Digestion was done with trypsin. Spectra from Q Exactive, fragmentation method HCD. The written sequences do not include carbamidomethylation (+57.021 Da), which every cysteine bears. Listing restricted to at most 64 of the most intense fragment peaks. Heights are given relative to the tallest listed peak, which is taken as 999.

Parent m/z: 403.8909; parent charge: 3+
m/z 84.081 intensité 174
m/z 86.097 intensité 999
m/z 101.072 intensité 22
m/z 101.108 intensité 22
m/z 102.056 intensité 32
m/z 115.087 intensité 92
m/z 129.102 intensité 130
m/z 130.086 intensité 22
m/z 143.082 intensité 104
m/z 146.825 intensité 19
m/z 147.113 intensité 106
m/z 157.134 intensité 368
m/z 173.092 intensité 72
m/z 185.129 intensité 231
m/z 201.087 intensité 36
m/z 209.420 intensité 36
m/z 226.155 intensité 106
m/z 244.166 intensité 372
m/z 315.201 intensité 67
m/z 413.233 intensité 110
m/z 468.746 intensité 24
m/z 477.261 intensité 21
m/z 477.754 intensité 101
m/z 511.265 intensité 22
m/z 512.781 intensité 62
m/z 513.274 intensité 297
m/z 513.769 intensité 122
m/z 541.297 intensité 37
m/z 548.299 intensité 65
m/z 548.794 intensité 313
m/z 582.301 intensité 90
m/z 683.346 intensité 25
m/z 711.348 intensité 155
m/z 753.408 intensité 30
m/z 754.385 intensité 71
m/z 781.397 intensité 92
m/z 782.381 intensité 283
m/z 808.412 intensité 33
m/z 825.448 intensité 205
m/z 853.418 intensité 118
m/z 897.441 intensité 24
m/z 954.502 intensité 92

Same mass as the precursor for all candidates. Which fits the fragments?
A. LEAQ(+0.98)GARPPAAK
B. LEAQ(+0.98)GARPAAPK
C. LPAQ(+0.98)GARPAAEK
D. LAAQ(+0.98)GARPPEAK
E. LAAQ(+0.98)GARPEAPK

Choice E, LAAQ(+0.98)GARPEAPK.

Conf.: 0.98
Ion assignments:
| m/z | ion |
|---|---|
| 147.113 | y(1) |
| 244.166 | y(2) |
| 315.201 | y(3) |
| 541.297 | y(5) |
| 825.448 | y(8) |
| 413.233 | y(8) 2+ |
| 954.502 | y(9) |
| 477.754 | y(9) 2+ |
| 548.794 | y(11) 2+ |
| 185.129 | b(2) |
| 513.274 | b(6) |
| 129.102 | y(1)-H2O |
| 130.086 | y(1)-NH3 |
| 226.155 | y(2)-H2O |
| 468.746 | y(9)-H2O 2+ |
| 157.134 | a(2) |
| 115.087 | internal AA-CO |
| 143.082 | internal AA |
| 173.092 | internal AQ(+0.98)-CO |
| 201.087 | internal AQ(+0.98) |
| 84.081 | imm K-NH3 |
| 86.097 | imm L/I |
| 101.108 | imm K |
| 102.056 | imm E |